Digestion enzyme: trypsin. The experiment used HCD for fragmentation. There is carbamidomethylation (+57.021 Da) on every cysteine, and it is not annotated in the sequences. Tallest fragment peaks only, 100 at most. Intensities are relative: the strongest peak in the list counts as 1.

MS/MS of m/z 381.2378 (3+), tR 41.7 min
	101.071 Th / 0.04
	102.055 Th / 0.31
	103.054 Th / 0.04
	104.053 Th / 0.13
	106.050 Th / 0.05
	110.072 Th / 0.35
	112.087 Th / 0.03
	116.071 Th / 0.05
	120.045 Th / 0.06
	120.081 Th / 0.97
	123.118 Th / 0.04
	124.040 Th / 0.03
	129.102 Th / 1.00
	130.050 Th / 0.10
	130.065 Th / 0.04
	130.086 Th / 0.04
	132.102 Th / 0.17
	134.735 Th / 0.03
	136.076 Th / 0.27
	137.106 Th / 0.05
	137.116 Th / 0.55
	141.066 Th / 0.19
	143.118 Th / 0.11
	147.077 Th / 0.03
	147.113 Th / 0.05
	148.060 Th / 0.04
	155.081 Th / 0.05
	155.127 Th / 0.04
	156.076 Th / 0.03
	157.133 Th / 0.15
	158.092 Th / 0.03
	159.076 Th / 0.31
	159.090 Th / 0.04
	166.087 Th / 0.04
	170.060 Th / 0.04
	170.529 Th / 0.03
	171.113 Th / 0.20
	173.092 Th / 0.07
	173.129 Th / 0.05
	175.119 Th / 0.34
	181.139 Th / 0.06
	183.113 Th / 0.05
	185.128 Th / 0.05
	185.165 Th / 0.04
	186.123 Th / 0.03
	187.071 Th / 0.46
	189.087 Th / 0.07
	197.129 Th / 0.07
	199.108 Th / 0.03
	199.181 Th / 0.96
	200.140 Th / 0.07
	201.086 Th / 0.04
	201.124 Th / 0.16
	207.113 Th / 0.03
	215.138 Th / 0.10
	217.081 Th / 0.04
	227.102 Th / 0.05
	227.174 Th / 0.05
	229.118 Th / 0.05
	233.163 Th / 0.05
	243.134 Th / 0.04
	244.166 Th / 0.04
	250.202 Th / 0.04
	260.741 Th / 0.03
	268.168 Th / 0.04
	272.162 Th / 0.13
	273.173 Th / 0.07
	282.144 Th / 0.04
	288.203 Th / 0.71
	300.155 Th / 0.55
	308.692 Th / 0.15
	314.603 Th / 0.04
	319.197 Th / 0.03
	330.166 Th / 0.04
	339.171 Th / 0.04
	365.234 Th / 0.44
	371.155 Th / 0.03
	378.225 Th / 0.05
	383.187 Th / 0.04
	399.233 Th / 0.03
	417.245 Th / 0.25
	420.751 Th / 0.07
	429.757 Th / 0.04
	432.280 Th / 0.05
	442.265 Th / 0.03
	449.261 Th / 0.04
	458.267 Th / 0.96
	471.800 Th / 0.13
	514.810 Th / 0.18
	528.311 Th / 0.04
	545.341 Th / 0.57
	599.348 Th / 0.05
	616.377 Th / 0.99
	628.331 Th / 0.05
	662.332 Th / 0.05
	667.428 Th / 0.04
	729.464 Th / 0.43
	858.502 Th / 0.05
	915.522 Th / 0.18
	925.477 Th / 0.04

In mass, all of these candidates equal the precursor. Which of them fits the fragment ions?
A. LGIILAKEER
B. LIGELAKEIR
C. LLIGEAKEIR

Option: B; peptide: LIGELAKEIR.

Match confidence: 99%
Fragment ions: {"E immonium": 102.055, "R-NH3 immonium": 112.087, "int. IG-CO": 143.118, "int. LA-CO": 157.133, "y1-NH3": 158.092, "int. GE-CO": 159.076, "int. IG": 171.113, "y1": 175.119, "int. LA": 185.128, "int. GE": 187.071, "a2": 199.181, "int. AK": 200.140, "int. EL-CO": 215.138, "b2": 227.174, "int. EL": 243.134, "y4 2+": 273.173, "int. IGE-H2O": 282.144, "y2": 288.203, "int. IGE": 300.155, "y5 2+": 308.692, "y6 2+": 365.234, "y3-H2O": 399.233, "y3": 417.245, "y7-H2O 2+": 420.751, "y7 2+": 429.757, "int. ELAK": 442.265, "y8-H2O 2+": 449.261, "y8 2+": 458.267, "y9 2+": 514.810, "y4-NH3": 528.311, "y4": 545.341, "y5-NH3": 599.348, "y5": 616.377, "y6": 729.464, "y7": 858.502, "y8": 915.522}